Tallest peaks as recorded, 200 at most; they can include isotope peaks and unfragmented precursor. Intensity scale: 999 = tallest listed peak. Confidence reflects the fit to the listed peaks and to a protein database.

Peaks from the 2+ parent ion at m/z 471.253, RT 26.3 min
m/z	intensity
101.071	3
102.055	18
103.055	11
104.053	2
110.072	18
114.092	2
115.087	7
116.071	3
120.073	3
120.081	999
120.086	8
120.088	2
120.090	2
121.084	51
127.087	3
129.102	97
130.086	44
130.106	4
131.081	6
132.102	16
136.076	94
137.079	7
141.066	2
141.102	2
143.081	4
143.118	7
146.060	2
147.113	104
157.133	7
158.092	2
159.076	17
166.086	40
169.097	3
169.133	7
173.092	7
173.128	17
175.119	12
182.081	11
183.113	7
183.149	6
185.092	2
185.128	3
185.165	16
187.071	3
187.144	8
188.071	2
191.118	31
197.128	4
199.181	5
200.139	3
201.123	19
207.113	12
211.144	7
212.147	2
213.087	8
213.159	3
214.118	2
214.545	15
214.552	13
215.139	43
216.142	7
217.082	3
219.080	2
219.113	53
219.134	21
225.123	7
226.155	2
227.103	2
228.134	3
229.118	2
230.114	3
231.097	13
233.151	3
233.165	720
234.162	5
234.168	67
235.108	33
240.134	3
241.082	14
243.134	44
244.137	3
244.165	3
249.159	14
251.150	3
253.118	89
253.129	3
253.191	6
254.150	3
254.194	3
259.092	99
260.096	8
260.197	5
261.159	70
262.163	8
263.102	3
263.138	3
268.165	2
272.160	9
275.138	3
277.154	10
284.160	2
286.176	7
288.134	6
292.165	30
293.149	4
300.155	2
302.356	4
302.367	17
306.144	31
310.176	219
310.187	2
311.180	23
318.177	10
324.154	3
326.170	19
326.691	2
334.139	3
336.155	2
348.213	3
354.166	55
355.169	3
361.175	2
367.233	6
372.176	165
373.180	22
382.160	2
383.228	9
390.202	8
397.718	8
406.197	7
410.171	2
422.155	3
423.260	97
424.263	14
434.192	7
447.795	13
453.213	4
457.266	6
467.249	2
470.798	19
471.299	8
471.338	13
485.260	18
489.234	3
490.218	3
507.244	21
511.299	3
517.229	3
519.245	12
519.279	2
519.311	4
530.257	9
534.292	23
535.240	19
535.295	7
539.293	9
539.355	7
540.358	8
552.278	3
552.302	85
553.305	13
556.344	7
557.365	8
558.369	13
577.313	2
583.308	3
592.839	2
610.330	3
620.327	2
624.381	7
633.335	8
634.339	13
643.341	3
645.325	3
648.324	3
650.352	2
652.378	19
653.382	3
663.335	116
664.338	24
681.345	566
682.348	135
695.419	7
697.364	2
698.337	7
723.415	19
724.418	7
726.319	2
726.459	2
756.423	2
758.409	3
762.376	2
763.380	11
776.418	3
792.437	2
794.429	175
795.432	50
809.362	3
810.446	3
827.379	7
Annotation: [(102.055, "immonium E"), (120.081, "immonium F"), (129.102, "y(1)-H2O"), (130.086, "y(1)-NH3"), (130.106, "y(1)-H2O M+1"), (136.076, "immonium Y"), (137.079, "immonium Y M+1"), (147.113, "y(1)"), (215.139, "int(IE-CO)"), (216.142, "int(IE-CO) M+1"), (225.123, "int(IE-H2O)"), (231.097, "int(EE-CO)"), (233.165, "a(2)"), (234.168, "a(2) M+1"), (241.082, "int(EE-H2O)"), (243.134, "int(IE)"), (244.137, "int(IE) M+1"), (249.159, "int(LY-CO)"), (259.092, "int(EE)"), (260.096, "int(EE) M+1"), (261.159, "b(2)"), (262.163, "b(2) M+1"), (277.154, "int(LY)"), (292.165, "y(2)-H2O"), (293.149, "y(2)-NH3"), (310.176, "y(2)"), (311.180, "y(2) M+1"), (354.166, "int(IEE-H2O)"), (355.169, "int(IEE-H2O) M+1"), (372.176, "int(IEE)"), (373.180, "int(IEE) M+1"), (390.202, "b(3)"), (397.718, "y(6)++"), (406.197, "int(ELY)"), (423.260, "y(3)"), (424.263, "y(3) M+1"), (485.260, "int(IEEL)"), (519.245, "b(4)"), (534.292, "y(4)-H2O"), (535.240, "int(EELY)"), (535.295, "y(4)-H2O M+1"), (552.302, "y(4)"), (553.305, "y(4) M+1"), (663.335, "y(5)-H2O"), (664.338, "y(5)-H2O M+1"), (681.345, "y(5)"), (682.348, "y(5) M+1"), (776.418, "y(6)-H2O"), (794.429, "y(6)"), (795.432, "y(6) M+1")]
Potential peptides:
1. FIEELYK (99%)
Mods: none
Elemental formula: C46H68N8O13
Theoretical neutral mass: 940.4906 Da
Cleavages seen: 6 of 6
Neutral mass: 940.491 Da

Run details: Sampled organism(s): Legionella pneumophila. The peptides come from proteins digested with trypsin. Instrument used: Q Exactive. Fragmentation used: HCD.